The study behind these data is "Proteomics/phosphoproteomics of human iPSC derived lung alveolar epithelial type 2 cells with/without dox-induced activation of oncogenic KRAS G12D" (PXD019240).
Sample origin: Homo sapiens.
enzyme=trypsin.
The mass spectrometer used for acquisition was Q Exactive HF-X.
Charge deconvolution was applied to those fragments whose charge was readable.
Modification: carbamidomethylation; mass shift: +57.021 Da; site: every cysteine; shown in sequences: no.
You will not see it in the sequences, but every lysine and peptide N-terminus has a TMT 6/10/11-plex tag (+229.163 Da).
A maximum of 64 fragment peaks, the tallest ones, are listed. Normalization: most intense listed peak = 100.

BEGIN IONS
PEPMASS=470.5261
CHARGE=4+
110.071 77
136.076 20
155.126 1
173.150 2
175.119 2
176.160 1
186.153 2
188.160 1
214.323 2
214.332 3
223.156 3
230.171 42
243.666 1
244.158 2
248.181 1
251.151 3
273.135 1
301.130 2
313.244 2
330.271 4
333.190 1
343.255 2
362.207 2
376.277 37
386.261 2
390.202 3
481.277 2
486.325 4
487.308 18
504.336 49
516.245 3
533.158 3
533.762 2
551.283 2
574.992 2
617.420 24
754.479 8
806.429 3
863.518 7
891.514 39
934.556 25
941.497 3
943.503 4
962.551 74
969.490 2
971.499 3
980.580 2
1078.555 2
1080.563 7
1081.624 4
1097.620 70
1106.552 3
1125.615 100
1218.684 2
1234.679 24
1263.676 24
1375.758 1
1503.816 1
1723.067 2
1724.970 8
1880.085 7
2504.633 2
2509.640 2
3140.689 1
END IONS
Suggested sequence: CGSKAYHLQK
Estimated confidence: firm, 99%
Modified residues: only the fixed ones | Monoisotopic mass: 1878.0754 Da | Cleavages seen: 7 of 9 | From protein: Large ribosomal subunit protein eL37 (RPL37, P61927) | Species: Homo sapiens | Observed mass: 1878.075 Da | Order not fixed by the main ion series: G2-K4
Ions assigned:
| m/z | ion |
|---|---|
| 1125.615 | b6 |
| 110.071 | imm H |
| 962.551 | b5 |
| 1097.620 | a6 |
| 504.336 | y2 |
| 230.171 | tag ion |
| 891.514 | b4 |
| 376.277 | y1 |
| 934.556 | a5 |
| 617.420 | y3 |
| 136.076 | imm Y |
| 487.308 | y2-17 |
| 754.479 | y4 |
| 863.518 | a4 |
| 486.325 | y2-18 |
| 516.245 | b3-18 |
| 251.151 | internal HL |
| 223.156 | internal HL-28 |
| 390.202 | b1 |
| 301.130 | internal YH |
| 244.158 | y2-17(2+) |
| 362.207 | a1 |
| 1375.758 | b8 |
| 1503.816 | b9 |
| 273.135 | internal YH-28 |